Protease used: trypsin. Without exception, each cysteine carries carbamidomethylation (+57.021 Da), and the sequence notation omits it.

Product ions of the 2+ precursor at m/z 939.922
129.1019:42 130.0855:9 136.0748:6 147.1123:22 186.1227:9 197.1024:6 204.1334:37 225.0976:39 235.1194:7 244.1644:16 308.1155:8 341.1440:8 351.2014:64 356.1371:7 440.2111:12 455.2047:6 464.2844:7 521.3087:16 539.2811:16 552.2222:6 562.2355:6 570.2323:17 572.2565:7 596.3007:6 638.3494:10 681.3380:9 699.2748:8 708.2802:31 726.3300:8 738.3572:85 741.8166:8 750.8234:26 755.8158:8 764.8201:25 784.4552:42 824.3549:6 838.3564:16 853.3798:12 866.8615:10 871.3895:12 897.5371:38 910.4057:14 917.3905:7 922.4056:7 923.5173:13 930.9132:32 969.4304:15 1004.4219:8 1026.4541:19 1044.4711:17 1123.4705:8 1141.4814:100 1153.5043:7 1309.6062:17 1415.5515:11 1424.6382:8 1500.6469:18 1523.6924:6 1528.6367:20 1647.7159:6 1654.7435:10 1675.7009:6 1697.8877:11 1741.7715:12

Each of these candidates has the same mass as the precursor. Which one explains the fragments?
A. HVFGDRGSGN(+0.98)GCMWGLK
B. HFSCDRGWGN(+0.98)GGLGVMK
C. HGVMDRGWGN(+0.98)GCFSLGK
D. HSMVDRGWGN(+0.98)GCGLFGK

D - HSMVDRGWGN(+0.98)GCGLFGK. Compare the matched b and y ions: 4 for A, 5 for B, 7 for C and 31 for D.

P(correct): 99%
Ions assigned:
147.11 → y1
204.13 → y2
351.20 → y3
464.28 → y4
521.31 → y5
681.34 → y6
738.36 → y7
853.38 → y8
910.41 → y9
1153.50 → y11
1309.61 → y12
1424.64 → y13
1523.69 → y14
1654.74 → y15
1741.77 → y16
871.39 → y16++
225.10 → b2
356.14 → b3
455.20 → b4
570.23 → b5
726.33 → b6
969.43 → b8
1026.45 → b9
1141.48 → b10
1415.55 → b13
708.28 → b13++
1528.64 → b14
764.82 → b14++
1675.70 → b15
838.36 → b15++
866.86 → b16++
129.10 → y1-H2O
130.09 → y1-NH3
186.12 → y2-H2O
552.22 → b5-H2O
1123.47 → b10-H2O
562.24 → b10-H2O++
699.27 → b13-H2O++
755.82 → b14-H2O++
197.10 → a2
1500.65 → a14
1647.72 → a15
930.91 → p-H2O++